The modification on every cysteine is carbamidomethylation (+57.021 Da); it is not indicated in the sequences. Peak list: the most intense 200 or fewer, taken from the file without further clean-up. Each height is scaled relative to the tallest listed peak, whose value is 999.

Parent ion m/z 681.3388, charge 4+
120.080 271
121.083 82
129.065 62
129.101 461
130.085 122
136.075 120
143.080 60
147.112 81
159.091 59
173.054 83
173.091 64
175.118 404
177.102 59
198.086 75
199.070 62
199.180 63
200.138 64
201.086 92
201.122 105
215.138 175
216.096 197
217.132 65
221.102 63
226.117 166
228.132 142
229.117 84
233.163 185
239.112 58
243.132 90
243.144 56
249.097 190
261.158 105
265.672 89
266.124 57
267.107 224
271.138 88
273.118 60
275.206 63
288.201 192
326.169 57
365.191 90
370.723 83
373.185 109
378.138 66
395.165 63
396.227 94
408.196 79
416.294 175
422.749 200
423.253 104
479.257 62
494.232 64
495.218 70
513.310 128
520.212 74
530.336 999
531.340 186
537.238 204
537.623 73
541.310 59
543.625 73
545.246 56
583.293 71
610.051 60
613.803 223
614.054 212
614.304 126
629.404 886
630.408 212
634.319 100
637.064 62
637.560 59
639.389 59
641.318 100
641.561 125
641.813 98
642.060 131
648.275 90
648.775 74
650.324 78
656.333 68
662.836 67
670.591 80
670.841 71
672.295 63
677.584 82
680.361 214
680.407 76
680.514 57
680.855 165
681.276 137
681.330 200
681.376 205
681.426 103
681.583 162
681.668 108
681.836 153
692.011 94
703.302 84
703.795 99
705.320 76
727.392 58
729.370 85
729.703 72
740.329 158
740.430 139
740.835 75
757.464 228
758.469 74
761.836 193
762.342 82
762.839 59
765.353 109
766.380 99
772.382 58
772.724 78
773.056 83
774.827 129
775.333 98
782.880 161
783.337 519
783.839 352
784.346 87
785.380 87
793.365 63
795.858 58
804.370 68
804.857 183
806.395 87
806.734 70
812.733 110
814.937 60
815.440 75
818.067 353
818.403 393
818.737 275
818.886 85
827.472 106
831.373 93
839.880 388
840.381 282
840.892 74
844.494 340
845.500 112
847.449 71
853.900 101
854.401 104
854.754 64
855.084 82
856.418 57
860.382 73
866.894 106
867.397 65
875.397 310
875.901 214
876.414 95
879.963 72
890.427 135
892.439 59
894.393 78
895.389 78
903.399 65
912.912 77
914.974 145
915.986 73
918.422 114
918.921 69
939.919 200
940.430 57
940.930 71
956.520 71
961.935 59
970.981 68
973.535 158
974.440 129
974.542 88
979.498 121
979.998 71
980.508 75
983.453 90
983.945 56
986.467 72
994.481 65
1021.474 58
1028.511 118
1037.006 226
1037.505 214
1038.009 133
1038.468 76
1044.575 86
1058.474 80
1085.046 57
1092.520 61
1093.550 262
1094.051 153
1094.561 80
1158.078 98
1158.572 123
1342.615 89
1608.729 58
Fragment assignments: 530.34 is y(4)+; 629.40 is y(5)+; 783.34 is b(13)++; 175.12 is y(1)+; 818.40 is y(21)+++ M+1; 839.88 is b(14)++; 818.07 is y(21)+++; 783.84 is b(13)++ M+1; 844.49 is y(7)+; 875.40 is b(15)++; 840.38 is b(14)++ M+1; 818.74 is y(21)+++ M+2; 1093.55 is y(19)++; 757.46 is y(6)+; 1037.01 is y(18)++; 267.11 is int. HE; 613.80 is y(21)++++; 1037.51 is y(18)++ M+1; 875.90 is b(15)++ M+1; 630.41 is y(5)+ M+1; 614.05 is y(21)++++ M+1; 537.24 is b(4)+; 422.75 is y(7)++; 939.92 is b(16)++; 681.33 is p++++; 216.10 is int. SQ; 288.20 is y(2)+; 249.10 is int. HE-H2O; 531.34 is y(4)+ M+1; 215.14 is int. EL-CO; 416.29 is y(3)+; 681.58 is p++++ M+1; 973.54 is y(8)+; 1094.05 is y(19)++ M+1; 681.84 is p++++ M+2; 914.97 is y(16)++; 228.13 is int. QV; 740.43 is y(6)-NH3+; 1038.01 is y(18)++ M+2; 774.83 is b(13)-NH3++; 513.31 is y(4)-NH3+; 614.30 is y(21)++++ M+2; 1158.57 is y(20)++ M+1; 979.50 is y(17)++; 845.50 is y(7)+ M+1; 765.35 is b(6)+; 827.47 is y(7)-NH3+; 866.89 is b(15)-NH3++; 201.12 is int. LD-CO; 423.25 is y(7)++ M+1; 775.33 is b(13)-NH3++ M+1; 1158.08 is y(20)++; 831.37 is b(14)-NH3++; 201.09 is int. EA; 243.13 is int. EL; 265.67 is y(4)++; 974.54 is y(8)+ M+1; 271.14 is b(2)+; 784.35 is b(13)++ M+2; 1044.58 is y(9)+; 729.37 is y(19)+++; 229.12 is int. LD; 370.72 is y(6)-NH3++; 773.06 is y(20)+++ M+2; 1094.56 is y(19)++ M+2; 408.20 is b(3)+; 895.39 is b(7)+ M+1; 894.39 is b(7)+; 772.72 is y(20)+++ M+1; 650.32 is b(5)+; 1038.47 is b(18)-H2O++; 198.09 is int. SQ-H2O; 815.44 is y(14)++ M+1; 980.51 is y(17)++ M+2; 520.21 is b(4)-NH3+; 758.47 is y(6)+ M+1; 543.63 is y(14)+++; 729.70 is y(19)+++ M+1; 980.00 is y(17)++ M+1; 495.22 is int. HELD; 970.98 is y(17)-NH3++; 867.40 is b(15)-NH3++ M+1; 173.09 is int. EA-CO; 200.14 is y(3)-NH3++; 395.17 is int. QHE; 814.94 is y(14)++; 143.08 is b(1)+; 772.38 is y(20)+++; 239.11 is int. HE-CO; 266.12 is int. QH; 243.14 is a(2)+
Ranking:
1) [Carbamyl]-VQHELDEAEERADIAESQVNKLR (prob. 99%)
Modified residues: carbamylation on the N-terminus; Calculated monoisotopic mass: 2721.3318 Da; Mass error: -2.1 ppm; Cleavages seen: 18 of 22; Residues whose order the peaks leave open: A8-E9, E10-D13

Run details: The analysed material came from Homo sapiens. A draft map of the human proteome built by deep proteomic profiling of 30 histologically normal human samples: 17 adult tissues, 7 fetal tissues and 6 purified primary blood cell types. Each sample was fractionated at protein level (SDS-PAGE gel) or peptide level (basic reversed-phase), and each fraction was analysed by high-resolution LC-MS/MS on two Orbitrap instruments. Recorded for this sample: clinical group: histologically normal; time: fetal; material: heart; extract: basic reversed-phase peptide fractionation; method: basic reversed-phase fractionation, LTQ Orbitrap Elite; fraction: 05. Enzyme: trypsin. Tandem mass spectra were obtained by HCD.